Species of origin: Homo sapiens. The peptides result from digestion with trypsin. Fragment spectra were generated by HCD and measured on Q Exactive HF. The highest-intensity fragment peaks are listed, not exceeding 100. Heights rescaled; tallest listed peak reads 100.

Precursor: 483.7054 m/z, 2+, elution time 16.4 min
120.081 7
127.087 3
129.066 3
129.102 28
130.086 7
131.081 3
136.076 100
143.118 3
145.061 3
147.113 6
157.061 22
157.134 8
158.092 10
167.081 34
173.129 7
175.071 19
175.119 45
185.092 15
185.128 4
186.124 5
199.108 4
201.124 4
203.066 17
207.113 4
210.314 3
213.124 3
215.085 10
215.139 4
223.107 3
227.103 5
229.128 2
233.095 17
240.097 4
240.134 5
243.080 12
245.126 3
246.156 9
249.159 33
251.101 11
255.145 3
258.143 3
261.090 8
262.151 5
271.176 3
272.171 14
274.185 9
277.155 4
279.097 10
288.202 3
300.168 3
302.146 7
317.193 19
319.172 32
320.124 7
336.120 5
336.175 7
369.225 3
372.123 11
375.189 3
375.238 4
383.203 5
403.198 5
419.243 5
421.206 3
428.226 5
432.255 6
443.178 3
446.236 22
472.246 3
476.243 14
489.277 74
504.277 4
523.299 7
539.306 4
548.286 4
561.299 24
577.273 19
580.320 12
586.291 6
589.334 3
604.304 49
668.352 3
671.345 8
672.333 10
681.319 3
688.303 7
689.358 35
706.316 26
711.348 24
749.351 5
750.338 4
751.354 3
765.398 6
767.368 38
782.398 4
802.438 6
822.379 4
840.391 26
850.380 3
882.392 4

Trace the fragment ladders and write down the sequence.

The 2+ precursor at m/z 483.7054 corresponds to a neutral mass of 965.396 Da.

y series, read from the C-terminus, starting from water plus a proton (19.018):
y1 175.119: +156.101 = R
y2 246.156: +71.037 = A
y3 317.193: +71.037 = A
y4 446.236: +129.043 = E
y5 577.273: +131.037 = M
y6 706.316: +129.043 = E
Spacing between the final y ion and MH+: 260.09 = maybe E + M; order not shown

Reading, N- to C-terminus: <260.09>EMEAAR (unresolved stretches are given as masses).

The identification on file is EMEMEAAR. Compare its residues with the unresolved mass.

Gap 260.09 -> EM (260.083)
Total: 965.395 Da calculated, 965.396 Da from the precursor.

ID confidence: 0.99
Labelled peaks: 158.092 is y1-NH3; 175.119 is y1; 229.128 is y2-NH3; 233.095 is a2; 243.080 is b2-H2O; 246.156 is y2; 261.090 is b2; 300.168 is y3-NH3; 317.193 is y3; 372.123 is b3-H2O; 428.226 is y4-H2O; 446.236 is y4; 577.273 is y5; 688.303 is y6-H2O; 706.316 is y6